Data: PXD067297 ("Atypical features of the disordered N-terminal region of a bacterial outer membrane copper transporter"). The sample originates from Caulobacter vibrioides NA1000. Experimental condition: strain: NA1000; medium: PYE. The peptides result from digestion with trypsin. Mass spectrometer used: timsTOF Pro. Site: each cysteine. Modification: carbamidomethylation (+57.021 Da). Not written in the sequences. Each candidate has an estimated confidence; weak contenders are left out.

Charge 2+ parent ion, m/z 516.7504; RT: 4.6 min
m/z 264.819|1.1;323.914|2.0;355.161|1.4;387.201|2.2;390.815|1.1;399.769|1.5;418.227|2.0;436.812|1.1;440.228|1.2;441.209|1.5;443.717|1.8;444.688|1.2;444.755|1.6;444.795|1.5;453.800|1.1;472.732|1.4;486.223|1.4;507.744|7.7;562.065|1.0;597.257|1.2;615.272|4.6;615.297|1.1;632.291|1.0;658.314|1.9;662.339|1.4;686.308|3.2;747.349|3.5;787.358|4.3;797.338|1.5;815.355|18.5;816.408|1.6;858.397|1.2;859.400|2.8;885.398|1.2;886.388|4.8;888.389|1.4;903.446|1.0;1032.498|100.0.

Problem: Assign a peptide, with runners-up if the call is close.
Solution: EREAEAEAK
Estimated confidence: 99%

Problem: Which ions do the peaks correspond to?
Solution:
m/z 418.227: y4
m/z 747.349: y7
m/z 903.446: y8
m/z 486.223: b4
m/z 615.272: b5
m/z 686.308: b6
m/z 815.355: b7
m/z 886.388: b8
m/z 443.717: y8-NH3^2
m/z 597.257: b5-H2O
m/z 797.338: b7-H2O
m/z 387.201: a3
m/z 658.314: a6
m/z 787.358: a7
m/z 858.397: a8
m/z 507.744: precursor-H2O^2
m/z 1032.498: precursor

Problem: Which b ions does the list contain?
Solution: b4, b5, b6, b7 and b8.

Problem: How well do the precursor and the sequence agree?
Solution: The calculated m/z equals 516.7515; accordingly, the error equals -2.0 ppm.